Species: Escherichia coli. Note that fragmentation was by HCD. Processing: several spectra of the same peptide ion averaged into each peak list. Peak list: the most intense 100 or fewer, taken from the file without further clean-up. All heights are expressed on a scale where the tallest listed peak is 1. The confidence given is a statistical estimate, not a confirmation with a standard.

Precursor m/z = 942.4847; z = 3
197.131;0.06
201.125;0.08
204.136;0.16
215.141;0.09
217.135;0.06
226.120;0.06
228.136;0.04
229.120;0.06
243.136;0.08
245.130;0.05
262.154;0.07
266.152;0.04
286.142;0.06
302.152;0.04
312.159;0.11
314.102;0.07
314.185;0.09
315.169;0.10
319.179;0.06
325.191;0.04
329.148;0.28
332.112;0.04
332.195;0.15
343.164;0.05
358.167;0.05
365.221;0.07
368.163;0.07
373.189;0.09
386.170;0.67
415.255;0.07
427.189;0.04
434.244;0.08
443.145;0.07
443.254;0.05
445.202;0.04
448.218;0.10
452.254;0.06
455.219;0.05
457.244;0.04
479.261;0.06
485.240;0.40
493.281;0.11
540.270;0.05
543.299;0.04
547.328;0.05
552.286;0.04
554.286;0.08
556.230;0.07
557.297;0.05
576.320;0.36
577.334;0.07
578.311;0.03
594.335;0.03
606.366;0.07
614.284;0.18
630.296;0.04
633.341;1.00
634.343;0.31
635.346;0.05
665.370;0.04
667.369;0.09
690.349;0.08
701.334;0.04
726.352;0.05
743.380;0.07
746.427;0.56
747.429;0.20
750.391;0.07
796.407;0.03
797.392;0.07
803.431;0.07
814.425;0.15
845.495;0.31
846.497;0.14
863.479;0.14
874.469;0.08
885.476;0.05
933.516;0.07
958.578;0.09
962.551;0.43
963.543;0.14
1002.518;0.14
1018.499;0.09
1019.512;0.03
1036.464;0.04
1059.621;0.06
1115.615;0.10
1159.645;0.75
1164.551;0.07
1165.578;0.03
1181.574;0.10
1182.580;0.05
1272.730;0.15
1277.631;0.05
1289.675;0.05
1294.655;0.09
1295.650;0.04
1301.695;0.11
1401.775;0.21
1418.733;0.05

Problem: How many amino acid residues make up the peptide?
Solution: Its length is 25 residues.

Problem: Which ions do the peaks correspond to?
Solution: 197.13 is b2-H2O+; 204.14 is y2+; 215.14 is b2+; 302.15 is internal-GPF; 312.16 is b3-H2O+; 314.10 is internal-DDT-H2O; 314.19 is y3-H2O+; 315.17 is y3-NH3+; 332.11 is internal-DDT; 332.20 is y3+; 343.16 is internal-DIN; 358.17 is internal-LED; 368.16 is internal-GFY; 373.19 is internal-PFQ; 415.26 is a4+; 443.25 is b4+; 445.20 is internal-DDTL; 479.26 is y4+; 540.27 is b5-NH3+; 557.30 is b5+; 576.32 is y5+; 633.34 is y6+; 634.34 is y6+ isotope; 635.35 is y6+ 2nd isotope; 726.35 is b6-NH3+; 743.38 is b6+; 746.43 is y7+; 747.43 is y7+ isotope; 796.41 is b7-H2O+; 797.39 is b7-NH3+; 814.43 is b7+; 845.50 is y8+; 846.50 is y8+ isotope; 958.58 is y9+; 1018.50 is b9+; 1019.51 is b9+ isotope; 1059.62 is y10+; 1164.55 is b10-NH3+; 1181.57 is b10+; 1182.58 is b10+ isotope; 1277.63 is b11-NH3+; 1289.68 is y12+; 1294.66 is b11+; 1295.65 is b11+ isotope; 1418.73 is y13+

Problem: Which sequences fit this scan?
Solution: LTDINWAGFYLLEDDTLVLGPFQGK, 99%